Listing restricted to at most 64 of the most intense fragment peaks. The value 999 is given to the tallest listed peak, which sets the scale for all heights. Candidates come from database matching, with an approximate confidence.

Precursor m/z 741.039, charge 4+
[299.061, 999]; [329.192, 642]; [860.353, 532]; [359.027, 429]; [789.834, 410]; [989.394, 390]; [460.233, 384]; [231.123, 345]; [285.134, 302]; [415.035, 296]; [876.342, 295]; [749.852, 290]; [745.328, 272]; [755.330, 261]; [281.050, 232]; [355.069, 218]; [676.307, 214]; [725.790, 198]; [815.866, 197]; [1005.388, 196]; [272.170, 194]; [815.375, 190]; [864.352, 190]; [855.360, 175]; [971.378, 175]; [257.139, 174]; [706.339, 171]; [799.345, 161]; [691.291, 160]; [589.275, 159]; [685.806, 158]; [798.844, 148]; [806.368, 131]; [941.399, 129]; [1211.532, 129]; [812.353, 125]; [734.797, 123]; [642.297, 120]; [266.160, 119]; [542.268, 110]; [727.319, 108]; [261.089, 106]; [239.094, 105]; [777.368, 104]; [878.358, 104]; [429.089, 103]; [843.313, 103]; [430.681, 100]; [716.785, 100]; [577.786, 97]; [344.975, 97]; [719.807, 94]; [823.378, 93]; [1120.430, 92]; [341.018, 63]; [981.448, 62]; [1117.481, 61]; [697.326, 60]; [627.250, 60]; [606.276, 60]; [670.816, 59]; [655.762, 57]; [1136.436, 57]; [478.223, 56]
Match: KHFESTGRAS[Phospho]AEGASMM[Oxidation]EDS[Phospho]SEMGPR
Confidence: 40%
Alternatives: KHFES[Phospho]TGRASAEGASMM[Oxidation]EDS[Phospho]SEMGPR, 35%; KHFEST[Phospho]GRASAEGASMM[Oxidation]EDS[Phospho]SEMGPR, 15%; KHFESTGRAS[Phospho]AEGASM[Oxidation]MEDS[Phospho]SEMGPR, 5%
The fragments leave the site open.
Precursor neutral mass: 2960.127 Da
Ions assigned (first sequence): int HF-CO = 257.139 | int EM = 261.089 | b2 = 266.160 | y2 = 272.170 | int HF = 285.134 | y3 = 329.192 | y8-H3PO4 2+ = 430.681 | y4 = 460.233 | b4 = 542.268 | b11-H3PO4 2+ = 577.786 | y5 = 589.275 | b12-H3PO4 2+ = 642.297 | b13-H3PO4 2+ = 670.816 | y6 = 676.307 | b12 2+ = 691.291 | b14-H3PO4 2+ = 706.339 | b13 2+ = 719.807 | y7-H3PO4 = 745.328 | b15-H3PO4 2+ = 749.852 | b14 2+ = 755.330 | b15-H2O 2+ = 789.834 | b15 2+ = 798.844 | b15 2+ isotope = 799.345 | b16-H3PO4 2+ = 815.375 | b16-H3PO4 2+ isotope = 815.866 | y7 = 843.313 | b16-H2O 2+ = 855.360 | y8-H3PO4 = 860.353 | b16 2+ = 864.352 | y9-H3PO4 = 989.394 | y10-H3PO4 = 1136.436

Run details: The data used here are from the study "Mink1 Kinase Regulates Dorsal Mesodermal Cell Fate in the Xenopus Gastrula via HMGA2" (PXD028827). Sample species: Xenopus tropicalis. Sample conditions: material: whole embryo lysate, soluble fraction; genotype: wild type; treatment: uninjected control; time: stage 11.5. Instrument = LTQ Orbitrap Elite.